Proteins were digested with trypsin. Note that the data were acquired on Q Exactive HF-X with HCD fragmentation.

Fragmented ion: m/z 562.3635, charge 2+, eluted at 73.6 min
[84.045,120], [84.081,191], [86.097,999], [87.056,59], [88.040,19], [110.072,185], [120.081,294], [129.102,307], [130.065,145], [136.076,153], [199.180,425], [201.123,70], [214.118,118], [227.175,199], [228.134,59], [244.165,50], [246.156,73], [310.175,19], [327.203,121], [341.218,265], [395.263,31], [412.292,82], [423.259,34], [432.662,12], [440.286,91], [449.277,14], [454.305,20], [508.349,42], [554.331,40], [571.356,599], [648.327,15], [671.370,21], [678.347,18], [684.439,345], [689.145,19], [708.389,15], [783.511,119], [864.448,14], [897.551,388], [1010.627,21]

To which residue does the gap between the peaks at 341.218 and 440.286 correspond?
A difference of 99.068 is observed; it matches valine (V), residue mass 99.068.

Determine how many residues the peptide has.
10 residues long.

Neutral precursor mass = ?
In daltons, 1122.712, from (m/z − 1.00728) × 2.

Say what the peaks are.
y5 571.36; y6 +L 684.44; y7 +V 783.51; y8 +N 897.55; y8(2+) 449.28; y9 +L 1010.63; b2 +LL 227.18; b3 +N 341.22; b4 +V 440.29; y5-NH3 554.33; b4-NH3 423.26; a2 199.18; a4 412.29; SL internal 201.12; NV internal 214.12; LN internal 228.13; LNV internal 327.20; immonium L/I 86.10; immonium N 87.06

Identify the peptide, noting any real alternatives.
LLNVLPVSLR (confidence 99%)